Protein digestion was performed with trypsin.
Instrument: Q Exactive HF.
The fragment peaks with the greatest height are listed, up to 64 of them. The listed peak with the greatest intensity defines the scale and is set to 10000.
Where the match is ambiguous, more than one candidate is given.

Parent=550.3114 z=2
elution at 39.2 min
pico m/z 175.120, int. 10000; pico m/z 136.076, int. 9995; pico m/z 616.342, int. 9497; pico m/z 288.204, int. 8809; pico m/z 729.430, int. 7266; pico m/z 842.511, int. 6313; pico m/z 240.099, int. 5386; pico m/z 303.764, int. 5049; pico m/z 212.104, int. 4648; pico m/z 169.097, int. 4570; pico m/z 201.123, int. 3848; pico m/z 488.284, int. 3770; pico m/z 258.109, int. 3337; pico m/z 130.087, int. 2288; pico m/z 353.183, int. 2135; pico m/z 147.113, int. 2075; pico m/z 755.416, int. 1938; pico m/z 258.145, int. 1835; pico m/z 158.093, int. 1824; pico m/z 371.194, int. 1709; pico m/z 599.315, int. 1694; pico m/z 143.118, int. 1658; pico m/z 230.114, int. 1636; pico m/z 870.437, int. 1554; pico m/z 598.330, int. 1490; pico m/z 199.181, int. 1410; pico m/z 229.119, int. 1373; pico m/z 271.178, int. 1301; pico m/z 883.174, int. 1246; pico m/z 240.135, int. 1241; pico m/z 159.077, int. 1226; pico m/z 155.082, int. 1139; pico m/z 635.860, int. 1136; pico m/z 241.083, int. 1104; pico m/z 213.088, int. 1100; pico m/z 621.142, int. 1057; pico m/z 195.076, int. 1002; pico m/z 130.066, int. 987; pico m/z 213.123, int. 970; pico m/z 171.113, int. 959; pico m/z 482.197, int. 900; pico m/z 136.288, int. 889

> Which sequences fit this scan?
QELIQAEIR
Posterior probability: 99%

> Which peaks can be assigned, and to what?
y1 at 175.120, y5 at 616.342, y2 at 288.204, y6 at 729.430, y7 at 842.511, b2-18 at 240.099, y4 at 488.284, b2 at 258.109, b3-18 at 353.183, y1-17 at 158.093, b3 at 371.194, y5-17 at 599.315, a2 at 230.114, y5-18 at 598.330, y2-17 at 271.178, b2-17 at 241.083

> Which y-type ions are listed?
y1, y2, y4, y5, y6 and y7.

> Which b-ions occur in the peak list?
b2 and b3.